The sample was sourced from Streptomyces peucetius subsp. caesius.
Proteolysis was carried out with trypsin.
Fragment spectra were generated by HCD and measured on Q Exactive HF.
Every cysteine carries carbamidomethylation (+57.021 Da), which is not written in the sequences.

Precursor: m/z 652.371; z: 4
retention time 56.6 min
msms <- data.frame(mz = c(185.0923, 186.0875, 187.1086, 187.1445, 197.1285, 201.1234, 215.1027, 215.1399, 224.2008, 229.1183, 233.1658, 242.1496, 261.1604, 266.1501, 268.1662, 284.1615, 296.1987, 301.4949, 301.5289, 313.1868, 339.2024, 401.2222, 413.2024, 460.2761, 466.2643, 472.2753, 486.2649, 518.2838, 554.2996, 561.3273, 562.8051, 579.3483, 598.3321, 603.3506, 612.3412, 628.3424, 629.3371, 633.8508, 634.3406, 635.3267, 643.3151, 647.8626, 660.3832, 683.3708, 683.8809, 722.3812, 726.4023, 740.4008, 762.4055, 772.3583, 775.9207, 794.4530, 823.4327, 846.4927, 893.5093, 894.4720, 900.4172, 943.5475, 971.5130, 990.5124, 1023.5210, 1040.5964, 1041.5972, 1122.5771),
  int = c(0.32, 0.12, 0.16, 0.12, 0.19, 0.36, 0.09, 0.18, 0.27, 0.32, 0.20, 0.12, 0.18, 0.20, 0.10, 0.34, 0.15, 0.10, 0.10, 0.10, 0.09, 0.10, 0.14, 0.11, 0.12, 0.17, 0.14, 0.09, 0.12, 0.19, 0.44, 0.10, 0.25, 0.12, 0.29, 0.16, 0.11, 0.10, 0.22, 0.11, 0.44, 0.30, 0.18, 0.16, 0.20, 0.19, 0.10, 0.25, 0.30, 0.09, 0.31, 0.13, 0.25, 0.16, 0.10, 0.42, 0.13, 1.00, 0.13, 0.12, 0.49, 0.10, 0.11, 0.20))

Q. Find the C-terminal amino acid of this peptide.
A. K (lysine).

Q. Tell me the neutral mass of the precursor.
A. Evaluating 4 × (m/z − 1.00728) gives 2605.455 Da.

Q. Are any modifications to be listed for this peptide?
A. No.

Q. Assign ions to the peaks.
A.
- y9, 943.55
- b11^2+, 562.81
- a2, 201.12
- internal PSV, 284.16
- b2, 229.12
- b16^2+, 775.92
- b13^2+, 647.86
- b12^2+, 612.34
- b15^2+, 740.40
- internal PSV-H2O, 266.15
- y14-NH3^2+, 683.88
- y5, 561.33
- y6, 660.38
- y9^2+, 472.28
- b5, 628.34
- y8, 846.49
- b14^2+, 683.37
- internal VAA, 242.15
- b11-NH3^2+, 554.30
- y4, 460.28
- internal AAVA, 313.19
- b10-H2O^2+, 518.28
- b3-H2O, 339.20

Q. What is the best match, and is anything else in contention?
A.
#1 DLKRDPGTVAAVAANALPSVVTIEAK, near certain, 99%

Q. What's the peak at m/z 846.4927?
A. What appears at m/z 846.4927 is y8, namely the last 8 residues (SVVTIEAK), charge 1+.

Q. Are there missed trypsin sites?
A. 2, C-terminal to K3 and R4.